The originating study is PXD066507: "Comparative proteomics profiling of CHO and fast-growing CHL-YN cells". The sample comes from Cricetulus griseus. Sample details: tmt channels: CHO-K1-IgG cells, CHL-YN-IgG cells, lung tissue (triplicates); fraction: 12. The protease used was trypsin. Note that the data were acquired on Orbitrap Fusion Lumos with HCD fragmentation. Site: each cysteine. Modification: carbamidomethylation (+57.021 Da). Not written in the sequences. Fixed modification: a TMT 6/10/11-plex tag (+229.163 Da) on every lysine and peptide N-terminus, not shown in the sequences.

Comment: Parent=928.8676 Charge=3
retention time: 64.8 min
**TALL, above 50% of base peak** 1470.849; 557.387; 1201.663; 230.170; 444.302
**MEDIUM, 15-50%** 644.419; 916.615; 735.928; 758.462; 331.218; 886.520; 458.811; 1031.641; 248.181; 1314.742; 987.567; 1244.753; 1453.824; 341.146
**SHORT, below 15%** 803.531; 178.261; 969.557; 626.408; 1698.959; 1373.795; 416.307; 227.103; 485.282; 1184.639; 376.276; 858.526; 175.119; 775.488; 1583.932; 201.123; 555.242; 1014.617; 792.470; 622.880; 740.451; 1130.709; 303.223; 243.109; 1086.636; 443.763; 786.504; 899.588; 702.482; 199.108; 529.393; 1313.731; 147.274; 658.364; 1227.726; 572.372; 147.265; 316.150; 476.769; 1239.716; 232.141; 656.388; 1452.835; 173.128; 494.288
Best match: TILSNQTVDIPENVDITLKGR
Confidence: 99%
Alternatives: none found
Molecular formula: C116[13C]8H212N30[15N]2O39 | Precursor error: +0.4 ppm | Intensity explained: 89% | Bonds covered: 19 of 20 | Order taken from the database: L18-K19
Peak annotations:
1470.849: y11
557.387: b3
1201.663: b9
230.170: cleaved tag
444.302: b2
644.419: b4
916.615: y6
735.928: y11^2+
758.462: b5
331.218: b1
886.520: b6
458.811: y6^2+
1031.641: y7
1314.742: b10
987.567: b7
1244.753: y9
1453.824: y11-NH3
341.146: int PEN
803.531: y5
969.557: b7-H2O
626.408: b4-H2O
1698.959: y13
1373.795: y10
416.307: a2
227.103: int PE
1184.639: b9-NH3
858.526: a6
175.119: y1
1583.932: y12
201.123: int LS
555.242: int PENVD
1014.617: y7-NH3
792.470: y12^2+
622.880: y9^2+
740.451: b5-H2O
1130.709: y8
303.223: a1
243.109: int NQ
1086.636: b8
786.504: y5-NH3
899.588: y6-NH3
702.482: y4
199.108: int PE-CO
529.393: a3
1227.726: y9-NH3
572.372: y3-NH3
316.150: int TVD
232.141: y2
1452.835: y11-H2O
173.128: int LS-CO